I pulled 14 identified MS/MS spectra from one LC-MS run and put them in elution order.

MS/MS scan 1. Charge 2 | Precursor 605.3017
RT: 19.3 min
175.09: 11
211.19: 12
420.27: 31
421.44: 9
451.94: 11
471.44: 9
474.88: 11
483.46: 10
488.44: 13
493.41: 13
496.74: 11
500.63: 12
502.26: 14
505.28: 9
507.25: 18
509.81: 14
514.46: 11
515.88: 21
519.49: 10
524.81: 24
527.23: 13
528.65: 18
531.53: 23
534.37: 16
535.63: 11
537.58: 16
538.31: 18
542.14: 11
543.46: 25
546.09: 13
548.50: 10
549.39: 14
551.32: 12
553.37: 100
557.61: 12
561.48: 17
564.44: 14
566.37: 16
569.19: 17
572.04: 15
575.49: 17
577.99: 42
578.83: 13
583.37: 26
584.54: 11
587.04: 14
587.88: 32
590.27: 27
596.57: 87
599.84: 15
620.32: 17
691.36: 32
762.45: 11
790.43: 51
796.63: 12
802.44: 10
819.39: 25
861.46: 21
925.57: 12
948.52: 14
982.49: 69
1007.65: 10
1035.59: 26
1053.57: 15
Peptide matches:
1) ARYQAAEASSR | firm
Explained intensity: 38%; Bonds covered: 9 of 10; Observed mass: 1208.589 Da
Peak labels: y(1) (175.09), b(2)-NH3 (211.19), y(4) (420.27), y(4) iso1 (421.44), b(4)-NH3 (502.26), y(5) (549.39), b(5) (590.27), precursor-H2O++ (596.57), y(6) (620.32), y(7) (691.36), a(7) (762.45), b(7) (790.43), y(8)-NH3 (802.44), y(8) (819.39), b(8) (861.46), b(9) (948.52), y(9) (982.49), b(10) (1035.59)

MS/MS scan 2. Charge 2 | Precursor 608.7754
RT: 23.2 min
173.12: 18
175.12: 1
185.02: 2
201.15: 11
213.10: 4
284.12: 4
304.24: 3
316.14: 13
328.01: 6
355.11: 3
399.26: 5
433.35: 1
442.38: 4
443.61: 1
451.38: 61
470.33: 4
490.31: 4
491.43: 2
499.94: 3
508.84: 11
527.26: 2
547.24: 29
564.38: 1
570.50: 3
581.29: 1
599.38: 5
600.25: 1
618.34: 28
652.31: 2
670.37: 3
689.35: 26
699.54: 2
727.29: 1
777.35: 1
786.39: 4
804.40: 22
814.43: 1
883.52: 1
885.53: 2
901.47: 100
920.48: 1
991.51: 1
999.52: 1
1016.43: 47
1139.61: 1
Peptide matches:
1) SLDPDAAGGEER | firm
Explained intensity: 89%; Bonds covered: 9 of 11; Observed mass: 1215.536 Da
Peak labels: a(2) (173.12), y(1) (175.12), b(2) (201.15), y(2) (304.24), b(3) (316.14), y(9)-H2O++ (442.38), y(9)++ (451.38), y(4) (490.31), y(4) iso1 (491.43), y(10)-H2O++ (499.94), y(10)++ (508.84), y(5) (547.24), b(6)-H2O (581.29), b(6) (599.38), y(6) (618.34), b(7)-H2O (652.31), b(7) (670.37), y(7) (689.35), y(8)-H2O (786.39), y(8) (804.40), y(9) (901.47), y(10) (1016.43)

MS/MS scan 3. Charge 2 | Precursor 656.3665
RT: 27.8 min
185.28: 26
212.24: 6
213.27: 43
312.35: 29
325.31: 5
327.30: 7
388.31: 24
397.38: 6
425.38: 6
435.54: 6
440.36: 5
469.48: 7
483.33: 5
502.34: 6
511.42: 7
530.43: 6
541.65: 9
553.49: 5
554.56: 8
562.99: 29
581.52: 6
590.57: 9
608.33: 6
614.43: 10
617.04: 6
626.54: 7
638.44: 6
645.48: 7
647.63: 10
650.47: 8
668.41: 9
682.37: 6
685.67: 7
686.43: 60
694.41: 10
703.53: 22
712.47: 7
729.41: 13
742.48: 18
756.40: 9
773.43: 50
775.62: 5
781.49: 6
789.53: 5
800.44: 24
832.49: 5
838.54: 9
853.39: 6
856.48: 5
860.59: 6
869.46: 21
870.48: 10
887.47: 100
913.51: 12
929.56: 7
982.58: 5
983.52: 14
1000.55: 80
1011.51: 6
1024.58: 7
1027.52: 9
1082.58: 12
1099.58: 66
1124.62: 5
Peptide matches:
1) LVVLNSPSNPSGK | firm
Explained intensity: 62%; Bonds covered: 7 of 12; Observed mass: 1310.718 Da
Peak labels: a(2) (185.28), b(2) (213.27), b(3) (312.35), y(4) (388.31), a(4) (397.38), b(4) (425.38), y(5) (502.34), a(5) (511.42), b(6) (626.54), precursor-H2O++ (647.63), y(7)-H2O (668.41), y(7) (686.43), y(8)-NH3 (756.40), y(8) (773.43), y(9)-H2O (869.46), y(9) (887.47), y(10)-H2O (982.58), y(10)-NH3 (983.52), y(10) (1000.55), y(11)-NH3 (1082.58), y(11) (1099.58)

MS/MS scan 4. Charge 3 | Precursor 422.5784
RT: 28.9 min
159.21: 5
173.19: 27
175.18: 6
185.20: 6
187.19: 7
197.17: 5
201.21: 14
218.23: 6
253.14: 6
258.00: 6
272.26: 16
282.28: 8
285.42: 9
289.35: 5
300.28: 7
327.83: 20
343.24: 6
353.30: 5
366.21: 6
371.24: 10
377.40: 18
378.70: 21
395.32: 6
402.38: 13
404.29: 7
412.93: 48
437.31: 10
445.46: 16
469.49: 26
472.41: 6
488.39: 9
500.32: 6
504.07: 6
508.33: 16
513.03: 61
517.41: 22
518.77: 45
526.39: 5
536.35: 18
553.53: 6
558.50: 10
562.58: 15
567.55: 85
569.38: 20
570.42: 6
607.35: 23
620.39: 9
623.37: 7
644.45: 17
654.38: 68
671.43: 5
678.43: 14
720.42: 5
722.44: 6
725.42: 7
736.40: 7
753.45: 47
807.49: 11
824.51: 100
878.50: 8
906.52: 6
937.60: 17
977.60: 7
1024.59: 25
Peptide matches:
1) AAVSIAVHDLAAK | firm
Explained intensity: 52%; Bonds covered: 10 of 12; Observed mass: 1264.713 Da
Peak labels: y(2)-NH3 (201.21), y(2) (218.23), y(3)-NH3 (272.26), y(3) (289.35), y(6)++ (327.83), b(8)-H2O++ (366.21), y(7)++ (377.40), y(4) (402.38), y(8)++ (412.93), y(9)++ (469.49), y(5)-NH3 (500.32), y(10)++ (513.03), y(5) (517.41), y(11)++ (562.58), y(6) (654.38), y(7)-NH3 (736.40), y(7) (753.45), y(8)-NH3 (807.49), y(8) (824.51), y(9) (937.60), b(10) (977.60), y(10) (1024.59)

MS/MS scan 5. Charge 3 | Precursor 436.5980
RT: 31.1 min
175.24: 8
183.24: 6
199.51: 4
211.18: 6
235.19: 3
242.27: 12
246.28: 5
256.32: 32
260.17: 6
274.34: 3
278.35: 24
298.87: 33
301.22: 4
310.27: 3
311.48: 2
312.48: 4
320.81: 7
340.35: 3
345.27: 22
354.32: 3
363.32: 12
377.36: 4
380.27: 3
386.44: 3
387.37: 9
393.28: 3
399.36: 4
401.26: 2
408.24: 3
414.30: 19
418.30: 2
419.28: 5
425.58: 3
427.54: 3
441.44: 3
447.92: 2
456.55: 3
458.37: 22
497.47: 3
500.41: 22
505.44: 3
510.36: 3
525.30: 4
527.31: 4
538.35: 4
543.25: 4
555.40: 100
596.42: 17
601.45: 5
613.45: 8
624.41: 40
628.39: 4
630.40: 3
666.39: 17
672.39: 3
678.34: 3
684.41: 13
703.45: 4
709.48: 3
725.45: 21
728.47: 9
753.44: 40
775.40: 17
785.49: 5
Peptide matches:
1) SGRLPIEPLVAR | firm
Explained intensity: 54%; Bonds covered: 9 of 11; Observed mass: 1306.772 Da
Peak labels: y(1) (175.24), y(2) (246.28), b(5)++ (256.32), y(5)++ (278.35), b(3) (301.22), y(3) (345.27), y(7)++ (399.36), b(4) (414.30), y(8)++ (447.92), y(4) (458.37), y(5)-NH3 (538.35), y(5) (555.40), b(6) (624.41), y(6)-H2O (666.39), y(6) (684.41), b(7) (753.44)

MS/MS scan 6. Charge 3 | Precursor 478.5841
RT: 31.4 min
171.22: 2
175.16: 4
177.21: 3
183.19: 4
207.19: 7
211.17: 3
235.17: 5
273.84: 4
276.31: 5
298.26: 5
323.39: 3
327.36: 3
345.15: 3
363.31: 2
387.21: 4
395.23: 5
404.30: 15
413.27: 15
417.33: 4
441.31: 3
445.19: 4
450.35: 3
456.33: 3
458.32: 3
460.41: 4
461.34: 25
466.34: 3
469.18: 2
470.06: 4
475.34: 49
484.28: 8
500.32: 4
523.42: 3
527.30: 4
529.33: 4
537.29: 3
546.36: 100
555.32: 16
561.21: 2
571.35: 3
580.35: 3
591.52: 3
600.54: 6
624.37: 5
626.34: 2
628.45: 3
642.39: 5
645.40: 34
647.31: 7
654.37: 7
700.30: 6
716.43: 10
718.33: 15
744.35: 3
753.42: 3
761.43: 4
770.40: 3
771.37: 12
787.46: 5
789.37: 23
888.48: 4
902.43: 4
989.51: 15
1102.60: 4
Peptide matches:
1) FSPLSDAAVAAQTR | firm
Explained intensity: 63%; Bonds covered: 12 of 13; Observed mass: 1432.730 Da
Peak labels: y(1) (175.16), a(2) (207.19), b(2) (235.17), y(2) (276.31), b(8)++ (395.23), y(3) (404.30), b(4) (445.19), y(4) (475.34), y(5)-NH3 (529.33), y(5) (546.36), y(12)++ (600.54), y(6) (645.40), b(6) (647.31), y(7) (716.43), b(7) (718.33), b(8)-H2O (771.37), y(8) (787.46), b(8) (789.37), b(9) (888.48), y(9) (902.43), y(10) (989.51), y(11) (1102.60)

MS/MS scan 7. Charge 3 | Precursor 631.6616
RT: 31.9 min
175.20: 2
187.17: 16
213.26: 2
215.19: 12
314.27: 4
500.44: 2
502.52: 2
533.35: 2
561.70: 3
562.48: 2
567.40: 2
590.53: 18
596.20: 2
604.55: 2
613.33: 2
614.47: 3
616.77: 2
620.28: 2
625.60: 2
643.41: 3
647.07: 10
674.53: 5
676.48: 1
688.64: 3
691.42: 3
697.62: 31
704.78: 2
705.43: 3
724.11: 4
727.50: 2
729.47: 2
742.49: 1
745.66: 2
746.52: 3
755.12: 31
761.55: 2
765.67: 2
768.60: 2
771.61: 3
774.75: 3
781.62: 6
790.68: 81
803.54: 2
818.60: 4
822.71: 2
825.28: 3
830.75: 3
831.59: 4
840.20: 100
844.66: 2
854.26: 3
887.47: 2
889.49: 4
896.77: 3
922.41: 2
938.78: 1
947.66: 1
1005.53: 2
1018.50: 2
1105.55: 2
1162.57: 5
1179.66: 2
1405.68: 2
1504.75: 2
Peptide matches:
1) TLVADTLGGTEEVRFER | firm
Explained intensity: 76%; Bonds covered: 9 of 16; Observed mass: 1891.963 Da
Peak labels: y(1) (175.20), a(2) (187.17), b(2) (215.19), b(3) (314.27), y(9)++ (561.70), y(10)++ (590.53), y(11)++ (647.07), y(12)++ (697.62), y(13)++ (755.12), b(8) (771.61), y(14)-H2O++ (781.62), y(14)++ (790.68), y(6)-NH3 (818.60), y(15)++ (840.20), y(16)++ (896.77), y(10)-NH3 (1162.57), y(10) (1179.66)

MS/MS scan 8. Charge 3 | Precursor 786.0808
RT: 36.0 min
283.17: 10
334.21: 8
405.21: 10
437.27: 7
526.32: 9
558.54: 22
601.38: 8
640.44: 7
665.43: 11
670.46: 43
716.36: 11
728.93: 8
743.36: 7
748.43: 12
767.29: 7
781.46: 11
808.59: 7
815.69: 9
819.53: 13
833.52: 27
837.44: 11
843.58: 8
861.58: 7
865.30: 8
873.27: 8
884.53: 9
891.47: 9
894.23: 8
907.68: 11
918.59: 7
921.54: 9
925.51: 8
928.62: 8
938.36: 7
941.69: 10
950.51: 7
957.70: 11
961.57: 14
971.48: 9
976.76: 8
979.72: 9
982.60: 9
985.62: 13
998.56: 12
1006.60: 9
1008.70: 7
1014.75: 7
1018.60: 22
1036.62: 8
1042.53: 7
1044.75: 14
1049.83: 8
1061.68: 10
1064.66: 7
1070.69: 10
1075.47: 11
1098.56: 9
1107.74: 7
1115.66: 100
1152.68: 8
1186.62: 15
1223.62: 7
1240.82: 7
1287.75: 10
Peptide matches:
1) IGYAPVDPANATAPGQYPLATLR | firm
Explained intensity: 45%; Bonds covered: 13 of 22; Observed mass: 2355.221 Da
Peak labels: b(3) (334.21), b(4) (405.21), b(11)-H2O++ (526.32), y(10)++ (558.54), b(6) (601.38), y(6) (670.46), b(7) (716.36), y(7) (833.52), b(9) (884.53), y(8) (961.57), y(19)++ (976.76), b(10) (998.56), y(9) (1018.60), y(10) (1115.66), y(11) (1186.62), b(13)-H2O (1223.62), y(12) (1287.75)

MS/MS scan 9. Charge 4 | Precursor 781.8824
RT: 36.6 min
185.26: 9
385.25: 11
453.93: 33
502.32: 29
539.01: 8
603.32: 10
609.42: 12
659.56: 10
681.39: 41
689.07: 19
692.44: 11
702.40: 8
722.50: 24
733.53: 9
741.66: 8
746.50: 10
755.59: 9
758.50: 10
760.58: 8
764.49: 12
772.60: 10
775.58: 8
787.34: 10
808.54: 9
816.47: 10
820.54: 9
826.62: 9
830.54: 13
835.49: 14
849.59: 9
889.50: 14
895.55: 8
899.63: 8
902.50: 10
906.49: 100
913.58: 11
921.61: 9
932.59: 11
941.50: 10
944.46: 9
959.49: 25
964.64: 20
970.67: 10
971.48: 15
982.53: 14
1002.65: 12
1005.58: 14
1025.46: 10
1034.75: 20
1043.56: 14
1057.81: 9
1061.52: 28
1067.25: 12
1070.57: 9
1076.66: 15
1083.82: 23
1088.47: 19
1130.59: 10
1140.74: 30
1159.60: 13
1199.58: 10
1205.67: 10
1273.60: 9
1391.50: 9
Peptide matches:
1) EKLADLGVDEETTEEFLEAVPQPGHSQR | good
Explained intensity: 32%; Bonds covered: 9 of 27; Observed mass: 3123.500 Da
Peak labels: y(8)++ (453.93), y(10)++ (539.01), y(6) (681.39), y(13)++ (733.53), b(8)-H2O (808.54), b(8) (826.62), b(15)++ (830.54), y(8) (906.49), b(9) (941.50), y(9) (1005.58), b(18)++ (1025.46), b(10) (1070.57), y(10) (1076.66), b(11) or y(21)++ (1199.58), y(11) (1205.67)

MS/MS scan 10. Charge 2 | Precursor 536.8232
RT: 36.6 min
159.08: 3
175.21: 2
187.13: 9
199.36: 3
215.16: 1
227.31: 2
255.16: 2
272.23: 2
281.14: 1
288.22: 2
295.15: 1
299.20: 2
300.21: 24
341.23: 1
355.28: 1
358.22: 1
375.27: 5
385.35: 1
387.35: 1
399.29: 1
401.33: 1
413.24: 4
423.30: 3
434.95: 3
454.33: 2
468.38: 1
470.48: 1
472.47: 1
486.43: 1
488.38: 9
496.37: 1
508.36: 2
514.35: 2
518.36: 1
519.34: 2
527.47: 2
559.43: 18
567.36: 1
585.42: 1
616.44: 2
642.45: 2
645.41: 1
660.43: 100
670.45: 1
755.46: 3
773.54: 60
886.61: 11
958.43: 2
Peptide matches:
1) DALITALSIR | firm
Explained intensity: 82%; Bonds covered: 6 of 9; Observed mass: 1071.632 Da
Peak labels: a(2) (159.08), b(2) (187.13), a(3) (272.23), b(3) (300.21), y(3) (375.27), b(4) (413.24), y(8)-H2O++ (434.95), y(4) (488.38), y(5) (559.43), y(6) (660.43), y(7)-H2O (755.46), y(7) (773.54), y(8) (886.61)

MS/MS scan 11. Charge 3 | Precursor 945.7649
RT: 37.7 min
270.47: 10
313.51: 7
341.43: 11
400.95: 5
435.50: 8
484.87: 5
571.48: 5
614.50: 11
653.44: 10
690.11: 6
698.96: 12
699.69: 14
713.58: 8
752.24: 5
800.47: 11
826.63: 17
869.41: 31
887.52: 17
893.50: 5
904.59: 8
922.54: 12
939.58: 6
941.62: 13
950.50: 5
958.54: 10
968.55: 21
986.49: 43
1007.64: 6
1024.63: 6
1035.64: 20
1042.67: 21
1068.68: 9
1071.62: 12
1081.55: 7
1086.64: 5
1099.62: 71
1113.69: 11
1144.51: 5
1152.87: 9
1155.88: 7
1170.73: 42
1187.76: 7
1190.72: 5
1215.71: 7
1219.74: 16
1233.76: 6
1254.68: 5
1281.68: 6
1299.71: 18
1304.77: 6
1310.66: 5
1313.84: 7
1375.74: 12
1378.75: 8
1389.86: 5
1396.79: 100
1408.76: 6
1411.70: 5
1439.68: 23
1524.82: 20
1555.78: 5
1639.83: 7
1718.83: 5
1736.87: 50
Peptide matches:
1) HGVDEDM[Oxidation]SVIPDGAPEGATDLVREFY | firm
Explained intensity: 66%; Bonds covered: 16 of 25; Observed mass: 2834.273 Da
Peak labels: b(7)++ (400.95), y(4) (614.50), b(6) (653.44), y(12)++ (698.96), y(5) (713.58), b(7) (800.47), y(6) (826.63), b(8) (887.52), y(7) (941.62), a(9) (958.54), b(9)-H2O (968.55), b(9) (986.49), y(8)-H2O (1024.63), y(8) (1042.67), a(10) (1071.62), b(10)-H2O (1081.55), b(10) (1099.62), y(9) (1113.69), y(10) (1170.73), y(11)-H2O (1281.68), y(11) (1299.71), y(12)-H2O (1378.75), y(12) (1396.79), b(14) (1439.68), y(14) (1524.82), y(15) (1639.83), y(16) (1736.87)

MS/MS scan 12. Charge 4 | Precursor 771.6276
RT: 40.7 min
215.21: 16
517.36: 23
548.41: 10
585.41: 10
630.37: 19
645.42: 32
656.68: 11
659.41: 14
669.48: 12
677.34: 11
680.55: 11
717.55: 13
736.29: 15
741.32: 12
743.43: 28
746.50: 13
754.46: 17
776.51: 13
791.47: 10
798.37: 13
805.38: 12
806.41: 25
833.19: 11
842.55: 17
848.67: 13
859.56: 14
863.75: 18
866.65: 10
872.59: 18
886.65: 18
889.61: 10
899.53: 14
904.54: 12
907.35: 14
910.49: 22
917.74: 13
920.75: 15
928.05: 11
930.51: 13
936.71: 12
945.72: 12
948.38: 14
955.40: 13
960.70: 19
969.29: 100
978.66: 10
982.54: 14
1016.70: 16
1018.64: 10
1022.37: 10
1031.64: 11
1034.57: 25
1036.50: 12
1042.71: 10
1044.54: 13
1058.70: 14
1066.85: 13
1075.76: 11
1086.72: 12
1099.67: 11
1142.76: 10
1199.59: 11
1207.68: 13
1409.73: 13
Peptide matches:
1) EILIEAIEHDGFAHVDFLTQC[Carbamidomethyl]PTWNK | firm
Explained intensity: 27%; Bonds covered: 9 of 25; Observed mass: 3082.481 Da
Peak labels: a(2) (215.21), y(4) (548.41), y(5) (645.42), b(6) (669.48), y(6) (805.38), y(22)+++ (872.59), b(16)-H2O++ (886.65), b(17)++ (969.29), y(17)++ (1018.64), y(8) (1034.57), y(11) (1409.73)

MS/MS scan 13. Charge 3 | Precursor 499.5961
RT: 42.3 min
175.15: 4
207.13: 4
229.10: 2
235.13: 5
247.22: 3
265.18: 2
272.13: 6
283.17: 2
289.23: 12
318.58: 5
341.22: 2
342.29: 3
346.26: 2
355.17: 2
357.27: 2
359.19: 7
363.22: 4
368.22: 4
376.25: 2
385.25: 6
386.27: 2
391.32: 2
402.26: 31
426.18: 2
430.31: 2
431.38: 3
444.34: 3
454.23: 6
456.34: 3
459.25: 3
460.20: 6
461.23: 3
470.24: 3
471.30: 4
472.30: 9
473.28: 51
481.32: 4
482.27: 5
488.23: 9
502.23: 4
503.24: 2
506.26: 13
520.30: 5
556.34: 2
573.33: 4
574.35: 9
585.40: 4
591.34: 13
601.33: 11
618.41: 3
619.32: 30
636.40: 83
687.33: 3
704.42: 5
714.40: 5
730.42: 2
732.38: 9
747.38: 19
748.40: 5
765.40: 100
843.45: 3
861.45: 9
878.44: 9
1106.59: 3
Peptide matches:
1) FSGVDLIEYALNR | firm
Explained intensity: 75%; Bonds covered: 10 of 12; Observed mass: 1495.766 Da
Peak labels: y(1) (175.15), a(2) (207.13), b(2) (235.13), y(2)-NH3 (272.13), y(2) (289.23), a(4) (363.22), y(3)-NH3 (385.25), b(4) (391.32), y(3) (402.26), y(4) (473.28), b(5)-H2O (488.23), b(5) (506.26), a(6) (591.34), b(6)-H2O (601.33), b(6) (619.32), y(5) (636.40), b(7)-H2O (714.40), b(7) (732.38), y(6)-H2O (747.38), y(6) (765.40), b(8)-H2O (843.45), b(8) (861.45), y(7) (878.44), y(9) (1106.59)

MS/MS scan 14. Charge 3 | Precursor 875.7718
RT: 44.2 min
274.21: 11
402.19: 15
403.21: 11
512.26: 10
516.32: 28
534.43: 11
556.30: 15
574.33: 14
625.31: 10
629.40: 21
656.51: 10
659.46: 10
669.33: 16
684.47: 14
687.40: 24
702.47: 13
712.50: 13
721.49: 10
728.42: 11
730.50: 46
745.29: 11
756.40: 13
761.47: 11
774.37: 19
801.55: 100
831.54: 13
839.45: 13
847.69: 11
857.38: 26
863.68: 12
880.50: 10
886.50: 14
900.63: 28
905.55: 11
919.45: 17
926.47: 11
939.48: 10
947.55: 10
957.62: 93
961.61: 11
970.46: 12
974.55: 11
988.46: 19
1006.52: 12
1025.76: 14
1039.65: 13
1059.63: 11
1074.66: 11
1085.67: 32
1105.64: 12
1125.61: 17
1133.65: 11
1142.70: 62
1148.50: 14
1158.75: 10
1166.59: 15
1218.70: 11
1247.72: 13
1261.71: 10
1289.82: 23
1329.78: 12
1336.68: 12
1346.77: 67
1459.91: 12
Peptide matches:
1) TGQDTALSTMC[Carbamidomethyl]IGFGQGVATILERV | firm
Explained intensity: 64%; Bonds covered: 17 of 24; Observed mass: 2624.294 Da
Peak labels: y(2) (274.21), b(4) (402.19), y(4) (516.32), b(6)-H2O (556.30), b(6) (574.33), y(5) (629.40), b(7) (687.40), y(6)-H2O (712.50), y(6) (730.50), b(8)-H2O (756.40), b(8) (774.37), y(7) (801.55), b(9)-H2O (857.38), b(17)++ (863.68), y(8) (900.63), y(17)++ (926.47), y(9) (957.62), b(10)-H2O (988.46), b(10) (1006.52), y(10) (1085.67), y(11) (1142.70), b(11)-H2O (1148.50), b(11) (1166.59), y(12) (1289.82), y(13)-NH3 (1329.78), b(13) (1336.68), y(13) (1346.77), y(14) (1459.91)

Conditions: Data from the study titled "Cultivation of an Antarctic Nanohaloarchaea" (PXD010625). Recorded for this sample: run type: fraction series; organism: Candidatus Nanohaloarchaeum antarcticus with Halorubrum lacusprofundi (enrichment co-culture); material: cells (whole cell protein extract); extract: SDS-PAGE gel slice, in-gel trypsin digest; fraction: gel slice below 52 kDa. The peptides come from proteins digested with trypsin. Note that the instrument was Orbitrap Fusion Lumos. Fragment masses are of low resolution, good to about 0.5 m/z.